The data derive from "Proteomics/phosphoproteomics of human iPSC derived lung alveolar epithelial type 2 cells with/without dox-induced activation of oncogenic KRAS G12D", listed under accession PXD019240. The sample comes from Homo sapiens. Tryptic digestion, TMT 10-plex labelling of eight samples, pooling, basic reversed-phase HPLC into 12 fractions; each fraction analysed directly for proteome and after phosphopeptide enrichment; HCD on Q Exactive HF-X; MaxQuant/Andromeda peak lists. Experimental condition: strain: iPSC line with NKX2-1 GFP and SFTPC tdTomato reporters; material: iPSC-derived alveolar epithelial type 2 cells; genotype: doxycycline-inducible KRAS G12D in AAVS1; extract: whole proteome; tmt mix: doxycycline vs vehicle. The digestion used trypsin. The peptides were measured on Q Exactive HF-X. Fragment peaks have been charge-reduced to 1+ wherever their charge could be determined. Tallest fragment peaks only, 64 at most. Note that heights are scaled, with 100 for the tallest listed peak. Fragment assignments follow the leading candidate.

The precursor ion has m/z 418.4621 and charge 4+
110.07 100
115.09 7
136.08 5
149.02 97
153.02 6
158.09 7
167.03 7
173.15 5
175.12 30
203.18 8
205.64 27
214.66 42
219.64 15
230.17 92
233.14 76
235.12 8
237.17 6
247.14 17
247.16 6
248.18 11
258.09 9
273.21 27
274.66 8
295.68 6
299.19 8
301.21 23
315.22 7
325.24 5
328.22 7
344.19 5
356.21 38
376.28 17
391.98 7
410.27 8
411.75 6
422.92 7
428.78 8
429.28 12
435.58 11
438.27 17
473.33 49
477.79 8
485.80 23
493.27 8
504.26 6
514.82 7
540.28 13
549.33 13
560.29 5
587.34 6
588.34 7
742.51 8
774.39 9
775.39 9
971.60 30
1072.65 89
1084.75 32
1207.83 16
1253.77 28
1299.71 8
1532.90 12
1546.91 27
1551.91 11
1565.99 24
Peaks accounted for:
y(1) 175.12
y(4) 540.28
y(6) 774.39
b(1) 301.21
b(2) 438.27
b(2)²⁺ 219.64
y(1)-NH3 158.09
a(1) 273.21
a(2) 410.27
imm. H 110.07
imm. Y 136.08
cleaved tag 230.17
Best candidate: [+229.1629]-AHTPC[+57.0215]TPHTTYR (90%)
Chemical formula: C69[13C]4H112N21[15N]O21S
Explained intensity: 28%
Backbone bonds with an ion: 5 of 11
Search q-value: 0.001
Protein: Signal-induced proliferation-associated protein 1 (SIPA1, Q96FS4)
Position in protein: 463-474
Organism: Homo sapiens
Precursor neutral mass: 1669.819 Da